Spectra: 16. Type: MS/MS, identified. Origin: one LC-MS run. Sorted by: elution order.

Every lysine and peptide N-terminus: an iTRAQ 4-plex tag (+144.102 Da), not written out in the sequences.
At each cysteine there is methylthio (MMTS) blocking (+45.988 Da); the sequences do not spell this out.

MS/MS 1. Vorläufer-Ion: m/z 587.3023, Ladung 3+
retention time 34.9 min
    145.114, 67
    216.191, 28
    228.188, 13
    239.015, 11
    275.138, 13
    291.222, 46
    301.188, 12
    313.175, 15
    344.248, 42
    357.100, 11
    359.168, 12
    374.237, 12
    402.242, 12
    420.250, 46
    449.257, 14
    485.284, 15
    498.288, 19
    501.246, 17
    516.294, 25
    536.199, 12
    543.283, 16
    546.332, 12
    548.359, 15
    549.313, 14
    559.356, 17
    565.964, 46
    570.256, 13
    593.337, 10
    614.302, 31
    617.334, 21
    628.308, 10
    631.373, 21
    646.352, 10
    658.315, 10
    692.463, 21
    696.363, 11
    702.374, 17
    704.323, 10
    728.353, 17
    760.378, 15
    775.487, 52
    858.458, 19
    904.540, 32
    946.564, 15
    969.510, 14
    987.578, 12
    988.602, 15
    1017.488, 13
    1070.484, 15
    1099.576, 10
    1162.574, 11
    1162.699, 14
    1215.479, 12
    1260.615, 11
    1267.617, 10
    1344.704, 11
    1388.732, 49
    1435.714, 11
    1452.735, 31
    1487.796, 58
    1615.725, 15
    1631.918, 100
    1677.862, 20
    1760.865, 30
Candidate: VGAGSEM(ox)EM(ox)KEK (confidence 90%)
Intensity explained: 21%; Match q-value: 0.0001
Matched peaks:
mz,ion
420.250,y2 +EK
692.463,y3 +K
516.294,b5
402.242,y2-H2O
775.487,y4-CH4SO
904.540,y5-CH4SO
614.302,y7-NH3^2
498.288,b5-H2O
344.248,a3

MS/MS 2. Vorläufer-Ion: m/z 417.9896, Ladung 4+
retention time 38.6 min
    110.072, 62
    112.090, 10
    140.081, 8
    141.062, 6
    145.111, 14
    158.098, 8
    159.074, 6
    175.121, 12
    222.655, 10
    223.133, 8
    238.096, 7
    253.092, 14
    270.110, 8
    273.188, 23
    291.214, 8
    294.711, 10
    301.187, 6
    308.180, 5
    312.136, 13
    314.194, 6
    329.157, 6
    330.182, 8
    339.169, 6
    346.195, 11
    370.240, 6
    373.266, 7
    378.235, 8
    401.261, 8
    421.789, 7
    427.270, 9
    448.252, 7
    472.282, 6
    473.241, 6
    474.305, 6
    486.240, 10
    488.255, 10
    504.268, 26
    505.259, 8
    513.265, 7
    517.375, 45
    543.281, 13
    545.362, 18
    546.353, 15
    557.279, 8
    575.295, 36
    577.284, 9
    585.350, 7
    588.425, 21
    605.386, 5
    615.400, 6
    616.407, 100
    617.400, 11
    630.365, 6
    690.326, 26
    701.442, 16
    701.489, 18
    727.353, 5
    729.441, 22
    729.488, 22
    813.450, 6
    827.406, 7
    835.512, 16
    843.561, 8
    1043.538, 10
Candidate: KGAALLHDAGTGNR (confidence 99%)
Intensity explained: 45%; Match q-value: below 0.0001
Matched peaks:
mz,ion
175.121,y1 +R
575.295,y6
690.326,y7 +D
545.362,b3 +KGA
273.188,b3^2
616.407,b4 +A
729.488,b5 +L
421.789,b6^2 +L
329.157,y3-NH3
486.240,y5-H2O
557.279,y6-H2O
517.375,a3
110.072,imm H
145.111,cleaved tag

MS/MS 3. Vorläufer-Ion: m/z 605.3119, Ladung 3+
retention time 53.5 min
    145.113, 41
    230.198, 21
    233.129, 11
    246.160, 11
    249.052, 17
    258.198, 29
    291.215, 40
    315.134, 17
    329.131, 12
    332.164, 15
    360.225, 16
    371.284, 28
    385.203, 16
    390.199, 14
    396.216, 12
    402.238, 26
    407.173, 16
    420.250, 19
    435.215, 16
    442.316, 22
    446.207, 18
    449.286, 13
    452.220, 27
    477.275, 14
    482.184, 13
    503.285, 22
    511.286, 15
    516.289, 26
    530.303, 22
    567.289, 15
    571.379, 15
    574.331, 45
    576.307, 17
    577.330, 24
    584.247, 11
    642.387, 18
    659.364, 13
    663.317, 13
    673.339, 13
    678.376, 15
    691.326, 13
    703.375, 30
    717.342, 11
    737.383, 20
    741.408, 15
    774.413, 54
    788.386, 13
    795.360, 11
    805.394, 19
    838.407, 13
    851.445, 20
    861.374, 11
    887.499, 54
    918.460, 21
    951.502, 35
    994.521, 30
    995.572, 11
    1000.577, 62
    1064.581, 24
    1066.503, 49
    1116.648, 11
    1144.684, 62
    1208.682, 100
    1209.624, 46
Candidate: TVGNM(ox)AAMEATGATGK (confidence 90%)
Intensity explained: 13%; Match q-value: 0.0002
Matched peaks:
mz,ion
291.215,y1 +K
449.286,y3 +TG
576.307,y11^2
246.160,b1 +T
516.289,b4 +VGN
663.317,b5 +M(ox)
805.394,b7 +AA
503.285,y4-NH3
567.289,y11-H2O^2
717.342,b6-NH3
788.386,b7-NH3

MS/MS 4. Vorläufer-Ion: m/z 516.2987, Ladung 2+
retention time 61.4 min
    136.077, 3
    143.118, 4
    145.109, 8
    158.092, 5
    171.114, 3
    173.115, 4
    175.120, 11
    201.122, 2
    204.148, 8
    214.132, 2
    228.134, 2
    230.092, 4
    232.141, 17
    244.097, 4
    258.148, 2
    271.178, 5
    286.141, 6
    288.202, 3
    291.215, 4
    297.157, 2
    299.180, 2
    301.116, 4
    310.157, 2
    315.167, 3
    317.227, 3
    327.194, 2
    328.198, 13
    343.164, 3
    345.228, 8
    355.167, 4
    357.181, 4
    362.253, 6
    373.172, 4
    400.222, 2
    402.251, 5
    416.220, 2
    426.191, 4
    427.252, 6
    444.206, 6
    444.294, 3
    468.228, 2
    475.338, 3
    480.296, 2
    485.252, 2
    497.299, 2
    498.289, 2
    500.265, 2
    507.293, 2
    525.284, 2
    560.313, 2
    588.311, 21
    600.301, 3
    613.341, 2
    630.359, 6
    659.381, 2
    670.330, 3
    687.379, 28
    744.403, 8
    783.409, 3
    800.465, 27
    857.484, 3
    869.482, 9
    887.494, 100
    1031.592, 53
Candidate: SLGDAVGLR (confidence 99%)
Intensity explained: 54%; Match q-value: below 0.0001
Matched peaks:
mz,ion
175.120,y1 +R
288.202,y2 +L
444.294,y4 +VG
630.359,y6 +DA
800.465,y8 +LG
232.141,b1 +S
345.228,b2 +L
402.251,b3 +G
588.311,b5 +DA
687.379,b6 +V
744.403,b7 +G
857.484,b8 +L
158.092,y1-NH3
271.178,y2-NH3
328.198,y3-NH3
613.341,y6-NH3
204.148,a1
317.227,a2
659.381,a6
507.293,parent-H2O^2
1031.592,parent
228.134,AVG internal
286.141,LGD internal
343.164,GDAV internal
357.181,LGDA internal
145.109,cleaved tag

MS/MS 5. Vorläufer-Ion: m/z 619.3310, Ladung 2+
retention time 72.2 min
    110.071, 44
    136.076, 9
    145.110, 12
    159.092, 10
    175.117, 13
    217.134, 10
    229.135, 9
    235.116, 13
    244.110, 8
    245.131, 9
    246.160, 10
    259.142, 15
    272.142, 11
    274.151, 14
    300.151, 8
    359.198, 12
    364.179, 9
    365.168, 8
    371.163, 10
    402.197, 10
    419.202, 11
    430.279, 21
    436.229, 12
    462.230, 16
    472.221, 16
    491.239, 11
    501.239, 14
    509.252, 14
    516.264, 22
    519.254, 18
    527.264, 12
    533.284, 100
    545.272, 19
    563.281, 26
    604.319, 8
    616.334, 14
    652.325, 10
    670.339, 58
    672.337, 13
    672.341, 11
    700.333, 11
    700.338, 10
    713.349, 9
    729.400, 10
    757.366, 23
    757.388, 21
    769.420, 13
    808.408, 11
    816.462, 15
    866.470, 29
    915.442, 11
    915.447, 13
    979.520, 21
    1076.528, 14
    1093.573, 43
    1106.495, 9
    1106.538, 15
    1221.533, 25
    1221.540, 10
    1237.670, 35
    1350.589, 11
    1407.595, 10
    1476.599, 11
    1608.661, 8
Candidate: NYSIADAIAR (confidence 90%)
Intensity explained: 19%; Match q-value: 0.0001
Matched peaks:
mz,ion
175.117,y1 +R
246.160,y2 +A
430.279,y4 +AI
616.334,y6 +AD
816.462,y8 +SI
979.520,y9 +Y
509.252,b3 +NYS
808.408,b6 +IAD
229.135,y2-NH3
491.239,b3-H2O
604.319,b4-H2O
1237.670,parent
136.076,imm Y
145.110,cleaved tag

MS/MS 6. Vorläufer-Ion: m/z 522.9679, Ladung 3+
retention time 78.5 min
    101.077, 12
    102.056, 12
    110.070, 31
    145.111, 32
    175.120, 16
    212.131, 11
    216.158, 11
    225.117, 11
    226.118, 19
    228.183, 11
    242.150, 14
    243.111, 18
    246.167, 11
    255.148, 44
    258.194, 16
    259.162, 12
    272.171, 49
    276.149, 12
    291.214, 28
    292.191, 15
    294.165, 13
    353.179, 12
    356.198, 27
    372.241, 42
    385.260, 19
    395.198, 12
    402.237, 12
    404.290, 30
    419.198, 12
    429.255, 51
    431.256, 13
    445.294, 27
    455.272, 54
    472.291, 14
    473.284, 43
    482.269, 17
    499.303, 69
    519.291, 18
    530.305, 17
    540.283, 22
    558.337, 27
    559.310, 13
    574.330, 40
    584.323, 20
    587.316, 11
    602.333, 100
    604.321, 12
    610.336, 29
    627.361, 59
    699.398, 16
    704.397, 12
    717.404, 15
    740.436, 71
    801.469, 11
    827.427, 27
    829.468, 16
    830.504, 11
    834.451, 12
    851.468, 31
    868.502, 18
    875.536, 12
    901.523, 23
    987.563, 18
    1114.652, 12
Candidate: LGGTEPQLQNIPR (confidence 99%)
Intensity explained: 58%; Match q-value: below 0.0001
Matched peaks:
mz,ion
175.120,y1 +R
272.171,y2 +P
385.260,y3 +I
499.303,y4 +N
627.361,y5 +Q
740.436,y6 +L
868.502,y7 +Q
258.194,b1 +L
372.241,b3 +GG
473.284,b4 +T
602.333,b5 +E
827.427,b7 +PQ
255.148,y2-NH3
482.269,y4-NH3
610.336,y5-NH3
851.468,y7-NH3
455.272,b4-H2O
584.323,b5-H2O
445.294,a4
574.330,a5
226.118,PQ internal
242.150,QL internal
243.111,QN internal
102.056,imm E
145.111,cleaved tag

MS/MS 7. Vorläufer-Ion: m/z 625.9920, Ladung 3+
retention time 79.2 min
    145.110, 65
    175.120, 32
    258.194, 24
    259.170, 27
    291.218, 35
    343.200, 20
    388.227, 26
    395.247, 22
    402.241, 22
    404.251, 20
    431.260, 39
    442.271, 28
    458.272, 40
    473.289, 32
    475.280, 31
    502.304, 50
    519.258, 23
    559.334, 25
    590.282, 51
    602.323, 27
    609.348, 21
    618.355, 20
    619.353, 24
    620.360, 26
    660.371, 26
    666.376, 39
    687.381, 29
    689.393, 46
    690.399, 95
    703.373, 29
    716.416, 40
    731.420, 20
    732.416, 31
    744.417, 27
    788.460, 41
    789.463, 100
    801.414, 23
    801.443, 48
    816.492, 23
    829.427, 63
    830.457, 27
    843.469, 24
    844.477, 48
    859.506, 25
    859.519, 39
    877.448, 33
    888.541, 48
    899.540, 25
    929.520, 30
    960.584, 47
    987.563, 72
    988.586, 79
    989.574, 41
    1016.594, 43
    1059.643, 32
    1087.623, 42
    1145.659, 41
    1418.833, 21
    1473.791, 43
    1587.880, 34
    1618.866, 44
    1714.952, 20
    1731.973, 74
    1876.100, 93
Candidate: IHVDGYVASSIATENR (confidence 90%)
Intensity explained: 18%; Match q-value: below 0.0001
Matched peaks:
mz,ion
175.120,y1 +R
519.258,y4 +TEN
590.282,y5 +A
703.373,y6 +I
877.448,y8 +SS
258.194,b1 +I
395.247,b2 +H
609.348,b4 +VD
666.376,b5 +G
829.427,b6 +Y
801.443,a6
145.110,cleaved tag
Probable co-eluting peptide: LAEKEQVVATLQTR (3+), giving b3 458.272, y5 618.355, y6 689.393, y7 788.460, b5 859.519

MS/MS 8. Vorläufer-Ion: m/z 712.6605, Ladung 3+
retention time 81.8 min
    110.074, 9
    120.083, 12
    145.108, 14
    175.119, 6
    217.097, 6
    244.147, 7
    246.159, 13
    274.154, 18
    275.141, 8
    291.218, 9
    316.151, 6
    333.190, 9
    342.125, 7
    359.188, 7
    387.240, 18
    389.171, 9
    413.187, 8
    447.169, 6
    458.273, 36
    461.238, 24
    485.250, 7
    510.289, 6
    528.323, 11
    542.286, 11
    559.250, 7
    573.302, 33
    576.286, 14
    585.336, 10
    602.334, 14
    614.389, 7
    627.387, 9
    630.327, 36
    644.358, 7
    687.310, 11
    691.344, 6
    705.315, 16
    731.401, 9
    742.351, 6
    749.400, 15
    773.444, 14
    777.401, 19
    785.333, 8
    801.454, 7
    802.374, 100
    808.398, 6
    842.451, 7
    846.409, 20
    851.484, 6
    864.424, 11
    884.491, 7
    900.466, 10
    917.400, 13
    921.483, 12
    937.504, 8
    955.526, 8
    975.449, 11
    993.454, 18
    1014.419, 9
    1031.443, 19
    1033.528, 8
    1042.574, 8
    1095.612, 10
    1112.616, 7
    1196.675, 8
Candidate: ELANGFSELNDPEDQSAR (confidence 99%)
Intensity explained: 39%; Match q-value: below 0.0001
Matched peaks:
mz,ion
175.119,y1 +R
246.159,y2 +A
333.190,y3 +S
705.315,y6 +EDQ
802.374,y7 +P
917.400,y8 +D
1031.443,y9 +N
274.154,b1 +E
387.240,b2 +L
458.273,b3 +A
559.250,y5-NH3
687.310,y6-H2O
1014.419,y9-NH3
846.409,b7-NH3
975.449,b8-NH3
120.083,imm F

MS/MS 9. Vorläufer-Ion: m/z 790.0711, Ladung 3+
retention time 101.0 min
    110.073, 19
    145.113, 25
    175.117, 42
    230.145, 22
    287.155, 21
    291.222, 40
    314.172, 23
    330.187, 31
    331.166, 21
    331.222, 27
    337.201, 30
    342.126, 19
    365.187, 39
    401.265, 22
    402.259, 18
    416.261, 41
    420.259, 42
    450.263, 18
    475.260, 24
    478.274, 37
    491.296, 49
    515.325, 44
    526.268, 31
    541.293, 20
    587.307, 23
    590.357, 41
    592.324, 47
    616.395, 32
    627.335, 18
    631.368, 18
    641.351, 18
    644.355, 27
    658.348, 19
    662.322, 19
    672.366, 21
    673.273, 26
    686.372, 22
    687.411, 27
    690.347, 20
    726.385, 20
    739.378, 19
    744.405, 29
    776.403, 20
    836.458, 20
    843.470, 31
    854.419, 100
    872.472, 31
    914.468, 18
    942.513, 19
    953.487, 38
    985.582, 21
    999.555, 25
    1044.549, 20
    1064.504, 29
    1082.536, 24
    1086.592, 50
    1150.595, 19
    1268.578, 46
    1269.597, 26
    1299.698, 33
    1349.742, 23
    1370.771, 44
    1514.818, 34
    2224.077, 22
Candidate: GYLNFDVESTQVQVTPDRR (confidence 99%)
Intensity explained: 31%; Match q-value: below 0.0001
Matched peaks:
mz,ion
175.117,y1 +R
331.222,y2 +R
644.355,y5 +TPD
1514.818,y13
365.187,b2 +GY
478.274,b3 +L
592.324,b4 +N
739.378,b5 +F
854.419,b6 +D
953.487,b7 +V
1082.536,b8 +E
526.268,y4-NH3
726.385,y6-NH3
541.293,y9-NH3^2
1064.504,b8-H2O
337.201,a2

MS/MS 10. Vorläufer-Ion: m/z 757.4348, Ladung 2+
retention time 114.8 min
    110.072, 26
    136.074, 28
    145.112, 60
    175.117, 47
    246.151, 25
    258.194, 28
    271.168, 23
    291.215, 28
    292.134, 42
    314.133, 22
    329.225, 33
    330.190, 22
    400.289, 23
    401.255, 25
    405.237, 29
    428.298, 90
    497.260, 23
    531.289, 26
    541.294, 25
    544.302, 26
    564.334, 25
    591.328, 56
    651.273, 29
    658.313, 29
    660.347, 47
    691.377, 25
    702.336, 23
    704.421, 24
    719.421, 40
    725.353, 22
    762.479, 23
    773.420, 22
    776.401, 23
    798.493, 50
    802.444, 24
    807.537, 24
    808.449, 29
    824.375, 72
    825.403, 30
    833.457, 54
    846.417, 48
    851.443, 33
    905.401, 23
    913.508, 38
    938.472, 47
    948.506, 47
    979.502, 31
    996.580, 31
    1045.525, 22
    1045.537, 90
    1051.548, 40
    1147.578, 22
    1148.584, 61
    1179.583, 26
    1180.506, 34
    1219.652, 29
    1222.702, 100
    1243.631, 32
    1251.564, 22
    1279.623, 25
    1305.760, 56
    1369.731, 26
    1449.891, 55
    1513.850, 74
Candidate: M(ox)PVLDISLPAAAR (confidence 90%)
Intensity explained: 11%; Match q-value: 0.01
Matched peaks:
mz,ion
175.117,y1 +R
246.151,y2 +A
798.493,y8
913.508,y9 +D
1222.702,y12 +PVL

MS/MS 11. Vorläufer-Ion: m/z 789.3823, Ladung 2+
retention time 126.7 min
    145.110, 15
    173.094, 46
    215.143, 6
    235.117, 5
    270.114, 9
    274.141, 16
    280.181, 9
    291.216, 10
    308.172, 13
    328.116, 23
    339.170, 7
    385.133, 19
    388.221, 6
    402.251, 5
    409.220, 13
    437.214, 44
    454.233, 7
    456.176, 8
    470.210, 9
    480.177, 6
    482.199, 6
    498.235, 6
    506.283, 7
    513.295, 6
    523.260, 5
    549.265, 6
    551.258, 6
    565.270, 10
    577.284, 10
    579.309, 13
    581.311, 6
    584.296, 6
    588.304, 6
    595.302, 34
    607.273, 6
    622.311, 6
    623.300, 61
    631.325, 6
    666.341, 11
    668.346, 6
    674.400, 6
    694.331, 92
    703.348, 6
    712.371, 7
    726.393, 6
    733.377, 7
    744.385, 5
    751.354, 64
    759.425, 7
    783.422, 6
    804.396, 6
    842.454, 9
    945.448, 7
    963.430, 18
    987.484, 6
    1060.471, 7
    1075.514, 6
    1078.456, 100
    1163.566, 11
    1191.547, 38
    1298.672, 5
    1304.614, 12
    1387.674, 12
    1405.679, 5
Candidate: YEWAGPDDLLTPG (confidence 99%)
Intensity explained: 68%; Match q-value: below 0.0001
Matched peaks:
mz,ion
173.094,y2 +PG
274.141,y3 +T
308.172,b1 +Y
437.214,b2 +E
623.300,b3 +W
694.331,b4 +A
751.354,b5 +G
963.430,b7 +PD
1078.456,b8 +D
1191.547,b9 +L
1304.614,b10 +L
1405.679,b11 +T
1387.674,b11-H2O
280.181,a1
409.220,a2
595.302,a3
666.341,a4
328.116,PDD internal
385.133,GPDD internal
145.110,cleaved tag

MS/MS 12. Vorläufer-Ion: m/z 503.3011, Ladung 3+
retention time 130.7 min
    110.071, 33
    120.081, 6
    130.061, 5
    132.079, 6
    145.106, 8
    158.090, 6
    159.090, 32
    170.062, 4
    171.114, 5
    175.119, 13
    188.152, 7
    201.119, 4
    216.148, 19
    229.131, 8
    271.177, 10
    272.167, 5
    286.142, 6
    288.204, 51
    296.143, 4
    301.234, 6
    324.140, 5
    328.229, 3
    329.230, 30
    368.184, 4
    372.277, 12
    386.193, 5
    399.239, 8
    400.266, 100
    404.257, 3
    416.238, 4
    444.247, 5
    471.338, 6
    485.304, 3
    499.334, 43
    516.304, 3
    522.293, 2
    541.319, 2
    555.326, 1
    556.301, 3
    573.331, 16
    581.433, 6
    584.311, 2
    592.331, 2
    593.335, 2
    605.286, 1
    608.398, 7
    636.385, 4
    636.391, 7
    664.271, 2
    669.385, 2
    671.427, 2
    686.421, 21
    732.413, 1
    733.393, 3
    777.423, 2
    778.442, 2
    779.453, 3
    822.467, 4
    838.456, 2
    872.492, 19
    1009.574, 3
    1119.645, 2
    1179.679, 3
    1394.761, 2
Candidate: ALAVHWLGLDLR (confidence 99%)
Intensity explained: 77%; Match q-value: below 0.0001
Matched peaks:
mz,ion
175.119,y1 +R
288.204,y2 +L
516.304,y4 +LD
573.331,y5 +G
686.421,y6 +L
872.492,y7 +W
1009.574,y8 +H
1179.679,y10 +AV
216.148,b1 +A
329.230,b2 +L
400.266,b3 +A
499.334,b4 +V
636.391,b5 +H
822.467,b6 +W
158.090,y1-NH3
271.177,y2-NH3
555.326,y5-H2O
556.301,y5-NH3
669.385,y6-NH3
188.152,a1
301.234,a2
372.277,a3
471.338,a4
608.398,a5
171.114,AV internal
110.071,imm H
159.090,imm W

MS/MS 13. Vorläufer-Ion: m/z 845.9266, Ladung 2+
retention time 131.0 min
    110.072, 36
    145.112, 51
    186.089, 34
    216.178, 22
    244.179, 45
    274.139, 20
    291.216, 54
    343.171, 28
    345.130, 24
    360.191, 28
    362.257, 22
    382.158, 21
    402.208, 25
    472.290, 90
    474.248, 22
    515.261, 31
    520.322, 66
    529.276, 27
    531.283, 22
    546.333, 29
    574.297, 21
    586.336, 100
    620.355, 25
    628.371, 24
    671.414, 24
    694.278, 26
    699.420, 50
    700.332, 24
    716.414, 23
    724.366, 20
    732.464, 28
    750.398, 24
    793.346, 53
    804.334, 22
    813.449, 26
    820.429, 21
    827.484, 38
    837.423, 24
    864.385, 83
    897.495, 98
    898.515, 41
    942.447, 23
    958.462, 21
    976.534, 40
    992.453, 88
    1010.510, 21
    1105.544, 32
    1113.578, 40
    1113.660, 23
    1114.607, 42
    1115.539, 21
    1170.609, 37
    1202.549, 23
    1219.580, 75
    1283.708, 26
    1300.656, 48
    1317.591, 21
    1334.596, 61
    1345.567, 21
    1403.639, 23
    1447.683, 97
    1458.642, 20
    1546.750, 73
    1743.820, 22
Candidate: VLDNLQAVCNAAGGR (confidence 99%)
Intensity explained: 42%; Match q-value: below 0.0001
Matched peaks:
mz,ion
694.278,y7
793.346,y8 +V
864.385,y9 +A
992.453,y10 +Q
1105.544,y11 +L
1219.580,y12 +N
1334.596,y13 +D
1447.683,y14 +L
244.179,b1 +V
472.290,b3 +LD
586.336,b4 +N
699.420,b5 +L
827.484,b6 +Q
898.515,b7 +A
343.171,y4-NH3
1202.549,y12-NH3
1317.591,y13-NH3
837.423,parent-NH3^2
186.089,NA internal

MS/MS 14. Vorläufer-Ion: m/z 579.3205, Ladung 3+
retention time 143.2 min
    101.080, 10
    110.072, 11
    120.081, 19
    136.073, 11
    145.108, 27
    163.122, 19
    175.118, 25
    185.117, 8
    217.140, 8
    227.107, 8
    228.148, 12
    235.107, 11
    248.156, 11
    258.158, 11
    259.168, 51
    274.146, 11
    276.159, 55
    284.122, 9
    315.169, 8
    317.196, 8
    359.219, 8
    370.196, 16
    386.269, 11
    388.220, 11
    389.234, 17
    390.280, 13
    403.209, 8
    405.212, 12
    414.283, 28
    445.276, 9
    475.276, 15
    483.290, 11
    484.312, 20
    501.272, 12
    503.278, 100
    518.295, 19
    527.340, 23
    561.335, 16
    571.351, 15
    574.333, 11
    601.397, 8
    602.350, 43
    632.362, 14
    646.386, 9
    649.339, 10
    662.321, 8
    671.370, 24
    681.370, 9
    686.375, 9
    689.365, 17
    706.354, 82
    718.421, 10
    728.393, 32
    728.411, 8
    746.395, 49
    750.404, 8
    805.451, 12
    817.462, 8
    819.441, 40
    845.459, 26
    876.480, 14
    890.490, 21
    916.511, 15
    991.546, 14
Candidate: IGVM(ox)ALDASFSPVLR (confidence 90%); or MINVSGVALGMIETR with an M+1 precursor (confidence 5%)
Intensity explained: 15%; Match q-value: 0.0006
Matched peaks (best match):
mz,ion
175.118,y1 +R
484.312,y4 +PVL
571.351,y5 +S
718.421,y6 +F
805.451,y7 +S
876.480,y8 +A
414.283,b3 +IGV
632.362,b5 +M(ox)A
120.081,imm F
145.108,cleaved tag

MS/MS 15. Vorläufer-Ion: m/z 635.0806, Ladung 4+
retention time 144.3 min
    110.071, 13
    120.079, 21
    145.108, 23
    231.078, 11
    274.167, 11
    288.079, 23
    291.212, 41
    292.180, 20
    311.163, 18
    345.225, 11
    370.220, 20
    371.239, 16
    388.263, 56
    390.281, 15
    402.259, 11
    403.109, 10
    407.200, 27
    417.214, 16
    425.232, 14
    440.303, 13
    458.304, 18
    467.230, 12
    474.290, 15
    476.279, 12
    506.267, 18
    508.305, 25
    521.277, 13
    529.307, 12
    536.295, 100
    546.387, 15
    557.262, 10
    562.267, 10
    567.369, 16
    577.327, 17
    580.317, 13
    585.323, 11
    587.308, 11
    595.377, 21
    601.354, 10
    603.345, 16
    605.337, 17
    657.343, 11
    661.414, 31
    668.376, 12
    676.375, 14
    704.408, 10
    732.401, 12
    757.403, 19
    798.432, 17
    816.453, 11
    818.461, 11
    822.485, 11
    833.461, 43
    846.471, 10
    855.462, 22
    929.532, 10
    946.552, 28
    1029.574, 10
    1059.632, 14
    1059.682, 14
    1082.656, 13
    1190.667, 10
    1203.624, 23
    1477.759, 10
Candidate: FPFPVNVDDGDMLIGDDRVK (confidence 99%)
Intensity explained: 35%; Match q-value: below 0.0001
Matched peaks:
mz,ion
291.212,y1 +K
390.281,y2 +V
546.387,y3 +R
661.414,y4 +D
833.461,y6 +GD
946.552,y7 +I
1059.632,y8 +L
1190.667,y9 +M
1477.759,y12 +DGD
292.180,b1 +F
536.295,b3 +PF
846.471,b6 +PVN
929.532,y7-NH3
508.305,a3
403.109,DDGD internal
120.079,imm F

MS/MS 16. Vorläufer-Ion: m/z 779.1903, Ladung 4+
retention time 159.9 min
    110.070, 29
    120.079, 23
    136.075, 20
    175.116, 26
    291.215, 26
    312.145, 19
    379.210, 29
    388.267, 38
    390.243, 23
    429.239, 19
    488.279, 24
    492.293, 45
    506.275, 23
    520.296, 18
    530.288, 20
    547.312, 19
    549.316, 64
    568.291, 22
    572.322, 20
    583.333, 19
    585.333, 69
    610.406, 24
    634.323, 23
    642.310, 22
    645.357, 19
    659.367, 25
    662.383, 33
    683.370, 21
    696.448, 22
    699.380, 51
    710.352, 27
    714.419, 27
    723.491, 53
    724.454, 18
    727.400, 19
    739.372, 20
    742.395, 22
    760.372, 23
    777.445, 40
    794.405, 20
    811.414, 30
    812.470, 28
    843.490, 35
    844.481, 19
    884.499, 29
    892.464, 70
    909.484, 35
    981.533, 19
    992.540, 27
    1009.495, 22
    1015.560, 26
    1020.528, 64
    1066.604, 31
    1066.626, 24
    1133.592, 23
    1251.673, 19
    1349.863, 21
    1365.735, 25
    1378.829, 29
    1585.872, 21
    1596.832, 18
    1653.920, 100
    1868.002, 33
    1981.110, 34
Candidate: AYLGLDDQILTLGITPNRGDALSVAGVAR (confidence 90%)
Intensity explained: 35%; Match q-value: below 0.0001
Matched peaks:
mz,ion
175.116,y1 +R
843.490,y9
1015.560,y11 +GD
429.239,y13^3 +NR
742.395,y15^2 +TP
1653.920,y17 +GI
1868.002,y19 +TL
1981.110,y20 +L
379.210,b2 +AY
492.293,b3 +L
549.316,b4 +G
892.464,b7 +LDD
1020.528,b8 +Q
1133.592,b9 +I
1365.735,y14-NH3
683.370,y14-NH3^2
136.075,imm Y

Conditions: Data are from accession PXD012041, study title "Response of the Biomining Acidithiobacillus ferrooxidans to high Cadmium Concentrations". Species of origin: Acidithiobacillus ferrooxidans ATCC 53993. The sample: strain: ATCC 53993; material: cells; itraq mix: control (114), adapted to 100 mM CdSO4 (115), 60 min shock in 75 mM CdSO4 (116). The peptides come from proteins digested with trypsin. Acquisition was done on TripleTOF 5600.